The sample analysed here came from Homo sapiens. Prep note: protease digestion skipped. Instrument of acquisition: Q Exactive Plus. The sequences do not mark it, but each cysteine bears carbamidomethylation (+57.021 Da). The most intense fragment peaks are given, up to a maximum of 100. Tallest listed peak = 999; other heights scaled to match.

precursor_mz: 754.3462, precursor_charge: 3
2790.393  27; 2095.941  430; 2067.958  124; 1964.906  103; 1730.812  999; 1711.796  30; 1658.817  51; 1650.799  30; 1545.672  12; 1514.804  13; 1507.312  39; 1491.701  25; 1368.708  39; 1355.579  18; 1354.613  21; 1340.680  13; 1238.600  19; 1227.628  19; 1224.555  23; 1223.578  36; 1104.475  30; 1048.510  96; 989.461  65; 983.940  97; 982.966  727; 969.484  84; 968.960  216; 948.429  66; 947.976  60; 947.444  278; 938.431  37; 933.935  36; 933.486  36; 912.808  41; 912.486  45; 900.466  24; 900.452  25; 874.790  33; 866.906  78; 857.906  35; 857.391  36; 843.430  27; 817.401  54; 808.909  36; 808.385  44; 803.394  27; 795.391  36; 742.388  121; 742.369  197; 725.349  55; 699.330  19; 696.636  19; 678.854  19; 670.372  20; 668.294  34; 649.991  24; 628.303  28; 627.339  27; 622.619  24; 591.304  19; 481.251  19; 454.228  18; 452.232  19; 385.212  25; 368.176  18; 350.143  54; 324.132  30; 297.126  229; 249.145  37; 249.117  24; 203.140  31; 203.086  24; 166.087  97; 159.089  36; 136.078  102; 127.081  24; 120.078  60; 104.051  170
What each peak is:
mz,ion
166.087,y1
297.126,y2
385.212,b3
627.339,b5
742.369,b6
628.303,b10^2
808.385,b14^2
1730.812,b15
947.444,b16^2
1964.906,b17
982.966,b17^2
2095.941,b18
120.078,b2-NH3^2
725.349,b6-NH3
1238.600,b10-NH3
857.391,b15-NH3^2
938.431,b16-H2O^2
2067.958,a18
203.086,int AM
104.051,imm(M)
136.078,imm(Y)
159.089,imm(W)
Peptide matches:
- RVELEDWNGRTSTADYAMF [0.99]
Formula: C98H145N27O33S
Calculated monoisotopic mass: 2260.0219 Da
Matched intensity: 63%
Bonds covered: 9 of 18
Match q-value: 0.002